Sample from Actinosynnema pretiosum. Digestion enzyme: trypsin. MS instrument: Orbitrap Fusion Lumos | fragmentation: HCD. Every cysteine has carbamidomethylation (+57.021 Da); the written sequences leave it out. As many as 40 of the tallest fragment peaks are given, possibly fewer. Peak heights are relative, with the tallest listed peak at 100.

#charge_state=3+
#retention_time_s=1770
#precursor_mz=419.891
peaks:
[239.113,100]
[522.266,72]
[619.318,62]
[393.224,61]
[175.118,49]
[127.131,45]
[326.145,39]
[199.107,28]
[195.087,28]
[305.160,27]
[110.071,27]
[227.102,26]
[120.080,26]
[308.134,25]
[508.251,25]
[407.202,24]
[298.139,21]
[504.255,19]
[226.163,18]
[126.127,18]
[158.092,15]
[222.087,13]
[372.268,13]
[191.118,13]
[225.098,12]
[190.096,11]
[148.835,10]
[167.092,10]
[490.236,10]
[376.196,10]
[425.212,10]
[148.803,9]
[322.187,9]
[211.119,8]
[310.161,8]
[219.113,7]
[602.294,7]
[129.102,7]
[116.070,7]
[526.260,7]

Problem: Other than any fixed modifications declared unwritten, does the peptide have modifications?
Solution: The answer is no.

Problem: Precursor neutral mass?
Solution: The expression (m/z − 1.00728) × 3 evaluates to 1256.651 Da.

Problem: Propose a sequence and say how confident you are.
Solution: THSVTLPEAFR
Estimated confidence: 99%

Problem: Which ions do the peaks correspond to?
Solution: Imm-H 110.071, Imm-F 120.080, y1-17 158.092, y1 175.118, internal AF-28 191.118, internal PE-28 199.107, a2 211.119, internal AF 219.113, internal HS 225.098, internal PE 227.102, b2 239.113, internal PEA 298.139, y2-17 305.160, b3-18 308.134, y5(2+) 310.161, y2 322.187, b3 326.145, y3-17 376.196, y3 393.224, b4-18 407.202, b4 425.212, y4-18 504.255, b5-18 508.251, y4 522.266, b5 526.260, y5-17 602.294, y5 619.318

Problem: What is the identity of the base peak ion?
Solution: Peak at m/z 239.113, assigned b2: the first 2 residues (TH), charge 1+.

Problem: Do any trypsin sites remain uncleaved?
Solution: Zero.

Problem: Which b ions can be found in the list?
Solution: b2, b3, b4 and b5.

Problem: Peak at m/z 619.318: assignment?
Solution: What appears at m/z 619.318 is y5, namely the last 5 residues (PEAFR), charge 1+.